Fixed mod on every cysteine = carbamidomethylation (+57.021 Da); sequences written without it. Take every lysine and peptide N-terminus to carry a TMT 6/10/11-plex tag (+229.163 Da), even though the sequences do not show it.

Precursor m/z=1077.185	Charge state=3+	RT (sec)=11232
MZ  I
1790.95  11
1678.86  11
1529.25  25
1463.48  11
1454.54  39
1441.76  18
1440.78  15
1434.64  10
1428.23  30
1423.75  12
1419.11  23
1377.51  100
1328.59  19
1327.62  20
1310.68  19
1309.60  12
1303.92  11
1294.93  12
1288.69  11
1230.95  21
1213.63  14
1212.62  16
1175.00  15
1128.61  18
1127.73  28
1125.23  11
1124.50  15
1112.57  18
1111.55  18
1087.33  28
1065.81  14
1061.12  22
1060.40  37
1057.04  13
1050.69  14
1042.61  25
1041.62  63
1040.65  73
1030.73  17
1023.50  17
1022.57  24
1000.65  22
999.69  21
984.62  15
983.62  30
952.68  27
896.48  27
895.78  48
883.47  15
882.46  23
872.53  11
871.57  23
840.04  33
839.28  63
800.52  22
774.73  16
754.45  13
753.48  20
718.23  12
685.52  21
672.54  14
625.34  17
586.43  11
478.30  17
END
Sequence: QVEVDAQQCM(+15.99)LEILDTAGTEQFTAMR (0.99)
Molecular formula: C132[13C]4H222N35[15N]O48S3
Theoretical neutral mass: 3228.5304 Da
Fragment matches: 478.30 (y4), 586.43 (b3), 625.34 (y5), 685.52 (b4), 753.48 (y6), 754.45 (y6 iso1), 800.52 (b5), 839.28 (b12^2), 871.57 (b6), 872.53 (b6 iso1), 882.46 (y7), 883.47 (y7 iso1), 895.78 (b13^2), 983.62 (y8), 984.62 (y8 iso1), 999.69 (b7), 1000.65 (b15-H2O^2), 1022.57 (y9-H2O), 1023.50 (y9-H2O iso1), 1040.65 (y9), 1060.40 (b16^2), 1111.55 (y10), 1127.73 (b8), 1128.61 (b8 iso1), 1175.00 (b19^2), 1212.62 (y11), 1213.63 (y11 iso1), 1310.68 (y12-NH3), 1327.62 (y12), 1328.59 (y12 iso1), 1423.75 (y13-NH3), 1434.64 (b10), 1440.78 (y13)

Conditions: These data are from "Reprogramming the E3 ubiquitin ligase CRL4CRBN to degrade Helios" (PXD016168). The sample was taken from Homo sapiens. Conditions of this sample: run type: fraction series; strain: Jurkat; material: cells; health: T-cell acute lymphoblastic leukemia cell line; time: 4 hours; tmt channels: vehicle (DMSO) x3, ALV1 1 µM, ALV2 1 µM; fraction: 16. Digestion of the proteins employed trypsin. Tandem mass spectra were obtained on Orbitrap Fusion Lumos by means of CID fragmentation. Fragment masses are of low resolution, good to about 0.5 m/z.